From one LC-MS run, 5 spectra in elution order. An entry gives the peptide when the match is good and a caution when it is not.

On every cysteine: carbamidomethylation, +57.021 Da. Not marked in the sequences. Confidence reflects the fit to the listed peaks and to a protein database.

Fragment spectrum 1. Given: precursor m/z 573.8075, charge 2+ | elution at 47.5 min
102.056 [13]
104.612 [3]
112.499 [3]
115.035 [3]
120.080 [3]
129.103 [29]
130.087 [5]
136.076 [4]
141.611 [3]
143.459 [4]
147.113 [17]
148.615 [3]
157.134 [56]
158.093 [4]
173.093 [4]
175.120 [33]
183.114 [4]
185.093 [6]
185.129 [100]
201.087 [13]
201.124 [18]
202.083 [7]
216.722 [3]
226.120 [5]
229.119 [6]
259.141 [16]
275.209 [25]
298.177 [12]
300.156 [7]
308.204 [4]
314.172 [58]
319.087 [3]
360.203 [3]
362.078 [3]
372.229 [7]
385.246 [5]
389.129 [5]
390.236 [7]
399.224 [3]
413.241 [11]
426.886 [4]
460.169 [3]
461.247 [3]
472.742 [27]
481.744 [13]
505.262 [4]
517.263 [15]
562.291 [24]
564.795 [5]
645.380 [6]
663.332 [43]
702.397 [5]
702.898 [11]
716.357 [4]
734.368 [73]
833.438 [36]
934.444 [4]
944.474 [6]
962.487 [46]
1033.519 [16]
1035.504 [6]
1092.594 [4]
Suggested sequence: LAEVATGDDKK
Posterior probability: 99%
Other contenders: none
Identified fragments:
- 185.129: b_2
- 734.368: y_7
- 314.172: b_3
- 157.134: a_2
- 962.487: y_9
- 663.332: y_6
- 833.438: y_8
- 129.103: y_1-H2O
- 472.742: y_9-H2O 2+
- 275.209: y_2
- 562.291: y_5
- 201.124: internal EV-CO
- 147.113: y_1
- 1033.519: y_10
- 517.263: y_10 2+
- 102.056: immonium E
- 201.087: internal AE
- 481.744: y_9 2+
- 413.241: b_4
- 390.236: y_3
- 372.229: y_3-H2O
- 300.156: internal AEV
- 229.119: internal EV
- 944.474: y_9-H2O
- 130.087: y_1-NH3
- 564.795: precursor-H2O 2+
- 385.246: a_4
- 389.129: internal TGDD
- 716.357: y_7-H2O
- 505.262: y_4
- 173.093: internal AT

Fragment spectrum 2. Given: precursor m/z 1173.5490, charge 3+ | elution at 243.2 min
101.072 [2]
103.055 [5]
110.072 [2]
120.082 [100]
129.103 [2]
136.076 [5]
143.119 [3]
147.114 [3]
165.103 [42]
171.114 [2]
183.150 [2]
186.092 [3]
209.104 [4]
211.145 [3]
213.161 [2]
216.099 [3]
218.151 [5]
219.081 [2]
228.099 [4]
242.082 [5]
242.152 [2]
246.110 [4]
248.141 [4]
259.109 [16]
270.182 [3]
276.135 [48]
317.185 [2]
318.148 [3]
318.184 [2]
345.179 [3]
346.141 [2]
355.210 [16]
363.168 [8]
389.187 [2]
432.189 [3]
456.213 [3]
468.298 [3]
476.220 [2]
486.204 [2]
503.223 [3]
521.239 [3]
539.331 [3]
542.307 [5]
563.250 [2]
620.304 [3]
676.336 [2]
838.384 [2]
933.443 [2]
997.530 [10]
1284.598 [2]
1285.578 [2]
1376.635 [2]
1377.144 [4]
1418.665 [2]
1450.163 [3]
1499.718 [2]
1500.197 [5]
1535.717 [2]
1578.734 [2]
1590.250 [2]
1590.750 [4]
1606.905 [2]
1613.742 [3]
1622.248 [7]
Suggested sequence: FQSSAVM(+15.99)ALQEACESYLVGLFEDTNLCVIHA
Posterior probability: 60%
Other contenders: another sequence or form (prob. 40%)
Identified fragments:
- 120.082: immonium F
- 276.135: b_2
- 259.109: b_2-NH3
- 363.168: b_3
- 1622.248: y_29 2+
- 136.076: immonium Y
- 1377.144: y_24 2+ iso1
- 228.099: internal SSA-H2O
- 246.110: internal SSA
- 248.141: a_2
- 209.104: y_2-H2O
- 1450.163: y_25 2+
- 318.148: internal AVM(+15.99)
- 270.182: internal LVG
- 216.099: internal QS
- 432.189: b_4-H2O
- 143.119: internal AV-CO
- 521.239: b_5
- 503.223: b_5-H2O
- 1613.742: y_29-NH3 2+
- 345.179: internal SSAV
- 620.304: b_6
- 110.072: immonium H
- 242.152: internal LQ
- 1376.635: y_24 2+
- 1499.718: y_26 2+
- 346.141: b_3-NH3
- 219.081: internal M(+15.99)A
- 101.072: immonium Q
- 1578.734: y_28 2+
- 171.114: internal AV
- 838.384: b_8
- 933.443: b_9-H2O
- 389.187: internal AVM(+15.99)A
- 1284.598: y_22 2+
- 318.184: internal GLF
- 213.161: internal LV

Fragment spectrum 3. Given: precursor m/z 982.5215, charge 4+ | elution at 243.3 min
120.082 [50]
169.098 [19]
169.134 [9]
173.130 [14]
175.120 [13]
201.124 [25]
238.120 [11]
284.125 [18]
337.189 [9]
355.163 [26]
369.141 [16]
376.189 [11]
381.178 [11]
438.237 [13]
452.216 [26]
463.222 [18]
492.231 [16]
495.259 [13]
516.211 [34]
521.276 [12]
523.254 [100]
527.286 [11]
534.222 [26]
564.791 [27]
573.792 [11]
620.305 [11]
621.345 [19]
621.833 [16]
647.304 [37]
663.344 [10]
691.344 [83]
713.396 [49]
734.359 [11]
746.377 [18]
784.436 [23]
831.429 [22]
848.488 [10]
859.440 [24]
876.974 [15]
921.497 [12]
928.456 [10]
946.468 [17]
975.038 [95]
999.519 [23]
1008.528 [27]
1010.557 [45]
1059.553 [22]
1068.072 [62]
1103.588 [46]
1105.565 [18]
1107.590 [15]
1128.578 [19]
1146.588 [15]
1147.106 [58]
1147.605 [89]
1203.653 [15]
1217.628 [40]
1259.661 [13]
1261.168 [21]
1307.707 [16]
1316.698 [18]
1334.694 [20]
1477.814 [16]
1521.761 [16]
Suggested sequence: PAPDAAPAPASISLFDLSADAPVFQGLSLVSHAPGEALAR
Posterior probability: 99%
Other contenders: none
Identified fragments:
- 523.254: b_6
- 975.038: y_19 2+
- 1147.605: y_23 2+ iso1
- 691.344: b_8
- 1068.072: y_21 2+
- 1147.106: y_23 2+
- 120.082: immonium F
- 713.396: y_7
- 1103.588: y_22 2+
- 1010.557: y_20 2+
- 1008.528: y_10
- 355.163: internal APDA
- 452.216: b_5
- 201.124: internal SI
- 859.440: b_10
- 784.436: y_8
- 1059.553: b_12
- 1261.168: y_25 2+
- 1334.694: y_26 2+
- 1128.578: b_13-H2O
- 169.098: b_2
- 463.222: internal SLFD
- 284.125: internal APD
- 946.468: b_11
- 1521.761: b_16
- 1477.814: y_15
- 1307.707: y_13
- 876.974: y_17 2+
- 1107.590: y_11
- 1203.653: y_24 2+
- 1146.588: b_13
- 173.130: internal SI-CO
- 495.259: a_6
- 1259.661: b_14
- 175.120: y_1
- 921.497: y_9
- 376.189: internal LFD
- 381.178: b_4
- 620.305: b_7
- 928.456: b_11-H2O
- 337.189: internal APAP

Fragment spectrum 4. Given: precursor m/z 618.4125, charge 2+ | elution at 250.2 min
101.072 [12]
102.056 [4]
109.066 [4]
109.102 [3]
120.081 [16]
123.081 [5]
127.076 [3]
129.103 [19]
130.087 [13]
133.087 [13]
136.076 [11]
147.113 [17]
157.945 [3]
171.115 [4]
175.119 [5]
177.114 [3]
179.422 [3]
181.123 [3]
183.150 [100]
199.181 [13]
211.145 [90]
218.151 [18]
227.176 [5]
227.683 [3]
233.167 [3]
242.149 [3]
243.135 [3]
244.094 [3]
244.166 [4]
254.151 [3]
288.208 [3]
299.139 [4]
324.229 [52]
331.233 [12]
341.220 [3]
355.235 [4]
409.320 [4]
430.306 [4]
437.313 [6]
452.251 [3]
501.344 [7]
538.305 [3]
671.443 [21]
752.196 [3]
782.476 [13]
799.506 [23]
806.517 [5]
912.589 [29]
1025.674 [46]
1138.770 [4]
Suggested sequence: PILLQGLAVLAK
Posterior probability: 99%
Other contenders: none
Identified fragments:
- 183.150: a_2
- 211.145: b_2
- 324.229: b_3
- 1025.674: y_10
- 912.589: y_9
- 799.506: y_8
- 671.443: y_7
- 129.103: y_1-H2O
- 218.151: y_2
- 147.113: y_1
- 130.087: y_1-NH3
- 782.476: y_8-NH3
- 199.181: internal IL-CO
- 101.072: immonium Q
- 331.233: y_3
- 501.344: y_5
- 437.313: b_4
- 227.176: internal IL
- 806.517: b_8
- 1138.770: y_11
- 355.235: internal LLQ
- 409.320: a_4
- 430.306: y_4
- 171.115: internal GL
- 341.220: internal GLAV
- 242.149: internal LQ

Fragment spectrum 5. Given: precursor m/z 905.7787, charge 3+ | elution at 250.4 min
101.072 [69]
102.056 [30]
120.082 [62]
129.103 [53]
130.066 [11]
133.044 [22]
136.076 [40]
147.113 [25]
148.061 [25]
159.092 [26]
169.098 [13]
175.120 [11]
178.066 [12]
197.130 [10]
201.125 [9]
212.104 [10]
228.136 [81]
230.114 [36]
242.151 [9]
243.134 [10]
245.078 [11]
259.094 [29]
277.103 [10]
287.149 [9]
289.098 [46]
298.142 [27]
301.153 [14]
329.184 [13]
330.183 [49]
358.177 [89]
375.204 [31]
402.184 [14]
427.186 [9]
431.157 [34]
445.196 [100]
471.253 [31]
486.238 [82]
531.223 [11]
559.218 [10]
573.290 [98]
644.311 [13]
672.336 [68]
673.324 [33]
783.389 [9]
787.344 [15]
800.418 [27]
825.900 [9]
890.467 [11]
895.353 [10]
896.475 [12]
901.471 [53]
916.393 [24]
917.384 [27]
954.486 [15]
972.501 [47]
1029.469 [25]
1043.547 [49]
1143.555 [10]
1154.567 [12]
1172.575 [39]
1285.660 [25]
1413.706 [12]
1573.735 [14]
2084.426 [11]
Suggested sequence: (-17.03)-QFVQWDELLCQLEAATQVKPAEE
Posterior probability: 99%
Other contenders: none
Identified fragments:
- 445.196: y_4
- 573.290: y_5
- 358.177: b_3
- 486.238: b_4
- 228.136: internal VQ
- 101.072: immonium Q
- 120.082: immonium F
- 901.471: y_8
- 330.183: a_3
- 1043.547: y_10
- 972.501: y_9
- 289.098: internal CQ
- 1172.575: y_11
- 230.114: internal TQ
- 431.157: internal WDE
- 375.204: internal FVQ
- 102.056: immonium E
- 259.094: y_2-H2O
- 298.142: internal PAE
- 800.418: y_7
- 159.092: immonium W
- 1285.660: y_12
- 1029.469: b_8
- 148.061: y_1
- 916.393: b_7
- 133.044: immonium C(cam)
- 954.486: y_9-H2O
- 787.344: b_6
- 402.184: internal LCQ
- 1573.735: y_14
- 301.153: internal ATQ
- 329.184: internal TQV
- 169.098: internal PA
- 1413.706: y_13
- 1154.567: y_11-H2O
- 245.078: internal DE
- 531.223: internal CQLE
- 243.134: internal EL
- 277.103: y_2
- 559.218: internal QWDE
- 212.104: internal TQ-H2O
- 242.151: internal QL
- 427.186: y_4-H2O
- 287.149: y_5 2+
- 783.389: y_7-NH3

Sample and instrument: The sample is from Homo sapiens. Conditions of this sample: material: cell line; clinical group: cervical cancer; strain: ME180C13. The fragments were produced by HCD.